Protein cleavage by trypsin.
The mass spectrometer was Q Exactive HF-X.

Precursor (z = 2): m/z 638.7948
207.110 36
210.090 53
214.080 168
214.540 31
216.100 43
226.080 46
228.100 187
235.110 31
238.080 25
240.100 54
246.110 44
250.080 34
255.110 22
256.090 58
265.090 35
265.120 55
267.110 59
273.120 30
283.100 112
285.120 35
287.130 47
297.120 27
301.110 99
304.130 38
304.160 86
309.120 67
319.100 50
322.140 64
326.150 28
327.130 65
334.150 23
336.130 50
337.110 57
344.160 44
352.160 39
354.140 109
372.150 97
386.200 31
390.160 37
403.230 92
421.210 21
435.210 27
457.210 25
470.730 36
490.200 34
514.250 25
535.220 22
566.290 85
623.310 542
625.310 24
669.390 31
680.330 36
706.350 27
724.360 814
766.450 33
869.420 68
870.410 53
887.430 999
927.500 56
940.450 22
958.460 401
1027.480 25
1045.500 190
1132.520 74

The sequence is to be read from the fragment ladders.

Precursor record: m/z 638.7948 | charge 2+ | neutral mass 1275.575 Da.

From the C-terminus, the y series, with water plus one proton (19.018) as its origin:
y2 304.160: +285.142 = a gap (could be E + R, or V + W, in either order)
y3 403.230: +99.070 = V
y4 566.290: +163.060 = Y
y5 623.310: +57.020 = G
y6 724.360: +101.050 = T
y7 887.430: +163.070 = Y
y8 958.460: +71.030 = A
y9 1045.500: +87.040 = S
y10 1132.520: +87.020 = S
Remainder from the last y ion to MH+: 144.06 = a gap (could be G + S, in either order)

Result: <144.06>SSAYTGYV<285.142>, incomplete where a mass is shown.

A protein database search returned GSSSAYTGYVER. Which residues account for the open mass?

Gap 144.06 -> GS (144.053)
Gap 285.142 -> ER (285.144)
Total: 1275.573 Da calculated, 1275.575 Da from the precursor.

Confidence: high
Peak annotations:
214.08  b3-H2O
287.13  y2-NH3
301.11  b4-H2O
304.13  internal SAY-H2O
304.16  y2
322.14  internal SAY
372.15  b5-H2O
386.20  y3-NH3
390.16  b5
403.23  y3
435.21  y7-H2O++
470.73  y8-H2O++
514.25  y9-H2O++
566.29  y4
623.31  y5
706.35  y6-H2O
724.36  y6
869.42  y7-H2O
887.43  y7
940.45  y8-H2O
958.46  y8
1027.48  y9-H2O
1045.50  y9
1132.52  y10